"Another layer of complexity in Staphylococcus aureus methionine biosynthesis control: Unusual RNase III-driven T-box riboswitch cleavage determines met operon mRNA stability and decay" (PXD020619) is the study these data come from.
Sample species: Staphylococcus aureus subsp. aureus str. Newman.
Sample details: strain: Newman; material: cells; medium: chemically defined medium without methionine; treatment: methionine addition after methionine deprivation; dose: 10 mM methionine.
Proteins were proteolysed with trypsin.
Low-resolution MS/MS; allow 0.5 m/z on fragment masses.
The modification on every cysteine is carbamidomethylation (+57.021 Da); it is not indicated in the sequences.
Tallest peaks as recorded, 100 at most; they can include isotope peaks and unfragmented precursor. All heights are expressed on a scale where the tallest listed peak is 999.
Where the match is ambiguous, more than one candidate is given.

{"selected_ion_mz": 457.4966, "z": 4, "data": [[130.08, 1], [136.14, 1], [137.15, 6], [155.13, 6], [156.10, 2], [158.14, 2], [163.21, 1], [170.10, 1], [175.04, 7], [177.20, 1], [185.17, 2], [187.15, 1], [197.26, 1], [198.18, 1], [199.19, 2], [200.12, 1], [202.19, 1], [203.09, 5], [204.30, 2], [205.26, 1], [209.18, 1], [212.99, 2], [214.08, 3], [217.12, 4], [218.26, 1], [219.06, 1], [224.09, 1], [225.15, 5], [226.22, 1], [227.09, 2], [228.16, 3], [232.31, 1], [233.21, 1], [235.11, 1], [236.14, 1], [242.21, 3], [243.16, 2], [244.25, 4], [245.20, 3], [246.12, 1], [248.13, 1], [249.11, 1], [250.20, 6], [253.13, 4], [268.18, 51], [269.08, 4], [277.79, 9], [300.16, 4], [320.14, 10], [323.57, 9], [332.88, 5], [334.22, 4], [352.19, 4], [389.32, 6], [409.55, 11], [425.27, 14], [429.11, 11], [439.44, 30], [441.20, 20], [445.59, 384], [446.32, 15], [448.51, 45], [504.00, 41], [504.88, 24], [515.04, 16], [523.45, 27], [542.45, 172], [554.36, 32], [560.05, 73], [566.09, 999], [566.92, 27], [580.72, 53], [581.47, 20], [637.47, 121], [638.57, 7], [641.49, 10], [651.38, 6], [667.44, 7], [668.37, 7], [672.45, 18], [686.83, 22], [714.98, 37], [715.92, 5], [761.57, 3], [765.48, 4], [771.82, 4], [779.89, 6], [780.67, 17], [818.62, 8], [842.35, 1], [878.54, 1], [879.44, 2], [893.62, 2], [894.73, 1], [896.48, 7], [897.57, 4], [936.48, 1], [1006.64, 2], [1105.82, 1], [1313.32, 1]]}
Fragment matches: y15^3 at 566.09 | y14^3 at 542.45 | y11^2 at 637.47 | y10^2 at 580.72 | y2 at 268.18 | b8^2 at 448.51 | y13^3 at 504.00 | b5 at 554.36 | y9^2 at 523.45 | y12^2 at 686.83
Matches:
* MADHVIDNLGDK(+8)LELK(+8): 99%
Chemical formula: C66[13C]12H131N17[15N]4O26S | Protein match: Dephospho-CoA kinase (coaE, P63830) | Location: 170-185 | Measured neutral mass: 1825.957 Da